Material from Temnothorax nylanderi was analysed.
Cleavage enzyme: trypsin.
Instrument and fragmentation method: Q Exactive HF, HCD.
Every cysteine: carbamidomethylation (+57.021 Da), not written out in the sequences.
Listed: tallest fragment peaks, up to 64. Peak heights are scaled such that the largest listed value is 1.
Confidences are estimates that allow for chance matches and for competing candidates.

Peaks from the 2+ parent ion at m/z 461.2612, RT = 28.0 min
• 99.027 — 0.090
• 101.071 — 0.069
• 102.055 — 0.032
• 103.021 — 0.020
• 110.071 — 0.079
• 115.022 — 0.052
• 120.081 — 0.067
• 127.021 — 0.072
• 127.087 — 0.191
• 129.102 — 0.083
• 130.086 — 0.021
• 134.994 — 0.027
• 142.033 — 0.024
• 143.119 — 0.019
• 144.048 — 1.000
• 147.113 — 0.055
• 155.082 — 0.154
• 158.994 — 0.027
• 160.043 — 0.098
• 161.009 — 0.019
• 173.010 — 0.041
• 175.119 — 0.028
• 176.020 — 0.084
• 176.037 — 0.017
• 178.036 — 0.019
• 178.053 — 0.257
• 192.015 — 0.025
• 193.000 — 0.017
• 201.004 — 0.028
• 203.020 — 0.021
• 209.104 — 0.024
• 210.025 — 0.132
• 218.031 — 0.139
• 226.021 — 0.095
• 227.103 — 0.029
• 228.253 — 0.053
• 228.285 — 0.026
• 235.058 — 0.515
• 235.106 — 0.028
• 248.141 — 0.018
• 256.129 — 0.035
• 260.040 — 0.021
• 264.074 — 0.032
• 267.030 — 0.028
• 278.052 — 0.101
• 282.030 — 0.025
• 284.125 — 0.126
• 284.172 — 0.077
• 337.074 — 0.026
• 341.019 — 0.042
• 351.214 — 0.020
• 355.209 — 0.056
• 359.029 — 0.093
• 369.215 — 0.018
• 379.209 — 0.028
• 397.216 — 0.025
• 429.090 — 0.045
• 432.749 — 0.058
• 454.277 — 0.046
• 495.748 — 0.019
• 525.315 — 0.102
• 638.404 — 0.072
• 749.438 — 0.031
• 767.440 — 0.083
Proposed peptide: GPELAVAHK, near certain
Calculated monoisotopic mass: 920.5080 Da
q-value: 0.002
Precursor neutral mass: 920.508 Da
Fragment matches: 102.055 imm. E, 110.071 imm. H, 127.087 a2, 129.102 y1-H2O, 130.086 y1-NH3, 147.113 y1, 155.082 b2, 256.129 a3, 284.125 b3, 284.172 y2, 355.209 y3, 379.209 b8-H2O²⁺, 432.749 y8²⁺, 454.277 y4, 525.315 y5, 638.404 y6, 749.438 y7-H2O, 767.440 y7